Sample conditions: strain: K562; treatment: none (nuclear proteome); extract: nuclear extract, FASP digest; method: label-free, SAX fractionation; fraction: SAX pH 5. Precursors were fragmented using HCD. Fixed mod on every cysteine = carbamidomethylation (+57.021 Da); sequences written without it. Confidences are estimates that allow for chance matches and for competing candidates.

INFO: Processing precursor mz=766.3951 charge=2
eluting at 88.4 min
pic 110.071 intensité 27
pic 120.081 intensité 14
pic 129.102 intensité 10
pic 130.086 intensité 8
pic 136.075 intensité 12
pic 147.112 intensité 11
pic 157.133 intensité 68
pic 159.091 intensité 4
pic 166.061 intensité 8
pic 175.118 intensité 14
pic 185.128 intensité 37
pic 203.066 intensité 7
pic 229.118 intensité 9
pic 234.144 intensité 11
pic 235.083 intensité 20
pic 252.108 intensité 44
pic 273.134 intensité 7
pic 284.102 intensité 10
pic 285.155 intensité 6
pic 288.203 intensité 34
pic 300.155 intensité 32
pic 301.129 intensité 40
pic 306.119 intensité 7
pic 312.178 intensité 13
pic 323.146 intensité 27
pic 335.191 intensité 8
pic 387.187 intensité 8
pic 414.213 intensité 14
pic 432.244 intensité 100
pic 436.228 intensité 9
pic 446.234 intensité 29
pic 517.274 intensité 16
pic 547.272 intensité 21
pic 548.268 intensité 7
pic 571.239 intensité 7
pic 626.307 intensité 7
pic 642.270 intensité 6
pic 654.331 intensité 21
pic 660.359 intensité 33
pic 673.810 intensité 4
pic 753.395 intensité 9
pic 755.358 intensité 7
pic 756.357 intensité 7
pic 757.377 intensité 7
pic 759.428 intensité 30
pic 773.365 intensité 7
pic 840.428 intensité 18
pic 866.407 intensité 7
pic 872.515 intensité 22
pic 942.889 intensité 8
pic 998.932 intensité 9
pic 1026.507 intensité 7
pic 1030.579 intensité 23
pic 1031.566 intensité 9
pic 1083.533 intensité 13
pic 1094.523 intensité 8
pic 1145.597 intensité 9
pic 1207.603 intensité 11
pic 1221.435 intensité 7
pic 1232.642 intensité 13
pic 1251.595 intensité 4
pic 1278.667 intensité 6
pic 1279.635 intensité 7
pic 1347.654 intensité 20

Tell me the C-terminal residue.
Lysine, written K.

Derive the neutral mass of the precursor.
The expression (m/z − 1.00728) × 2 evaluates to 1530.776 Da.

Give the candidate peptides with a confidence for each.
ALDSDGTLVLDPTSK
Reliability: firm

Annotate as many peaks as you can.
y(1)-H2O at 129.10 | y(1)-NH3 at 130.09 | y(1) at 147.11 | a(2) at 157.13 | b(2) at 185.13 | internal DS at 203.07 | internal LD at 229.12 | y(2) at 234.14 | b(3) at 300.16 | y(3) at 335.19 | b(4) at 387.19 | y(4) at 432.24 | y(5) at 547.27 | b(7)-H2O at 642.27 | y(6) at 660.36 | b(8)-H2O at 755.36 | y(7) at 759.43 | b(8) at 773.37 | y(8) at 872.52 | y(10) at 1030.58 | y(11) at 1145.60 | y(12) at 1232.64 | y(13) at 1347.65

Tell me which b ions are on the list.
b2, b3, b4 and b8.

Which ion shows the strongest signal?
It is y(4) at m/z 432.244: the last 4 residues (PTSK), charge 1+.